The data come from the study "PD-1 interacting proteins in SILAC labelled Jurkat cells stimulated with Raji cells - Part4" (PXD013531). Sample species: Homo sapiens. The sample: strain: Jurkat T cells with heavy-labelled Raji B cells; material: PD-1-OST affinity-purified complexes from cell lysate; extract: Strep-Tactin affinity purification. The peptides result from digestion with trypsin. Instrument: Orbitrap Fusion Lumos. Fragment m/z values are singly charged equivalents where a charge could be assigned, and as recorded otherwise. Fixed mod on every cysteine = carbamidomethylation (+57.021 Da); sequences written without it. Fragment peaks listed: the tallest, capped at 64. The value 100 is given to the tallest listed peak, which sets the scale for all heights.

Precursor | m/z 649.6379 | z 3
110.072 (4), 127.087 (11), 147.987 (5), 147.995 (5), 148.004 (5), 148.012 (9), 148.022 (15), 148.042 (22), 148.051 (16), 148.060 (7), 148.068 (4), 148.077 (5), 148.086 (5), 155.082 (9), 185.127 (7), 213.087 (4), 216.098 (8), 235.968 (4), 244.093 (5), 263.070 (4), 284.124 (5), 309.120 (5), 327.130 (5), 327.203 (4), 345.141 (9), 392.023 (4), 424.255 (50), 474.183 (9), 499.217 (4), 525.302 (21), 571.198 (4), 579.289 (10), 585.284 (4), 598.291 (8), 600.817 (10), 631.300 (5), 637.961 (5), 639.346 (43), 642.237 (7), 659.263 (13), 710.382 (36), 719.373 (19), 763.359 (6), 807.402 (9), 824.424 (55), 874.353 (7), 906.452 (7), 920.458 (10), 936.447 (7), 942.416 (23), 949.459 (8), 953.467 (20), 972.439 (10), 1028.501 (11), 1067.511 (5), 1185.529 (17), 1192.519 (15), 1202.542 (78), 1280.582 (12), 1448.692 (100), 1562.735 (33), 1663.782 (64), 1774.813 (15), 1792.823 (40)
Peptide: unassigned
Measured neutral mass: 1945.892 Da